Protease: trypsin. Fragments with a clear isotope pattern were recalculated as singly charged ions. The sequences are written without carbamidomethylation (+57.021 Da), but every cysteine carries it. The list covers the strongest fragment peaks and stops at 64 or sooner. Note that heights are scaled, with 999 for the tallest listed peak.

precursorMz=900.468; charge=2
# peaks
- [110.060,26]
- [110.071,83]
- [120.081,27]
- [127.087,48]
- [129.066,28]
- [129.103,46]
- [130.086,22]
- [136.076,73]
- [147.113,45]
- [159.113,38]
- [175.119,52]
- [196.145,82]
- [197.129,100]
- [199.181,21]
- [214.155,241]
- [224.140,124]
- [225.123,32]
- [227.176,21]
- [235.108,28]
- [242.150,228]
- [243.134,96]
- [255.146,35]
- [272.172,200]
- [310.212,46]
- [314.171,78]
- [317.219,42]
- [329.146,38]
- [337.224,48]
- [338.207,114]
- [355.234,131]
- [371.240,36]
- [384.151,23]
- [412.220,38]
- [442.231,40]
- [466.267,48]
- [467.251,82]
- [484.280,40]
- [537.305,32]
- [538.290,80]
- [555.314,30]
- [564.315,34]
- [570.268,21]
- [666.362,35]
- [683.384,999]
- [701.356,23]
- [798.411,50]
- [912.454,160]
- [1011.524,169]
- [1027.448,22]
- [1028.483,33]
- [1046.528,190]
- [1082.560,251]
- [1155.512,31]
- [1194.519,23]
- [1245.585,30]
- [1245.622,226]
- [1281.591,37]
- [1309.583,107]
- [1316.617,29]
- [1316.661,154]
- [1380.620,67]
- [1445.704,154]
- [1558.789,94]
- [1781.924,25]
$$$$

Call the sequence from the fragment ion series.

The precursor appears at m/z 900.468 with charge 2+; its neutral mass is 1798.921 Da.

Starting from water plus a proton (19.018), the y series reads from the C-terminus:
y1 175.119: +156.101 = R
y2 272.172: +97.053 = P
y3 371.240: +99.068 = V
y(n) 683.384: +312.144 = residues not identified by this step
y(n) 798.411: +115.027 = D
y(n) 912.454: +114.043 = N
y(n) 1011.524: +99.070 = V
y(n) 1082.560: +71.036 = A
y(n) 1245.622: +163.062 = Y
y(n) 1316.661: +71.039 = A
y(n) 1445.704: +129.043 = E
y(n) 1558.789: +113.085 = L/I
Spacing between the final y ion and MH+: 241.14 = a gap (could be L/I + Q, in either order)

The b series goes from the N-terminus, and its starting value is a proton (1.007):
b2 242.150: +241.143 = a gap (could be L/I + Q, in either order)
b3 355.234: +113.084 = L/I
b4 484.280: +129.046 = E
b5 555.314: +71.034 = A

The steps fix <241.143>LEAYAVND<312.144>VPR, where a mass stands for residues that they leave open. I and L are not distinguished.

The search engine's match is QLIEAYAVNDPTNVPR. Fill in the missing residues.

The gap of 241.143 is QL, calculated 241.143.
The gap of 312.144 is PTN, calculated 312.143.
The peptide's calculated mass is 1798.921 Da.

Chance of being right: 99%
Assigned peaks:
ion	m/z
y1	175.119
y2	272.172
y3	371.240
y6	683.384
y7	798.411
y8	912.454
y9	1011.524
y10	1082.560
y11	1245.622
y12	1316.661
y13	1445.704
y14	1558.789
b2	242.150
b3	355.234
b4	484.280
b5	555.314
y2-NH3	255.146
y6-NH3	666.362
b2-H2O	224.140
b2-NH3	225.123
b3-H2O	337.224
b3-NH3	338.207
b4-H2O	466.267
b4-NH3	467.251
b5-H2O	537.305
b5-NH3	538.290
b6-NH3	701.356
a2	214.155
int(VP)	197.129
int(LI-CO)	199.181
int(LI)	227.176
int(AY)	235.108
int(IE)	243.134
int(IEA)	314.171
int(VND)	329.146
int(PTNV)	412.220
imm. Y	136.076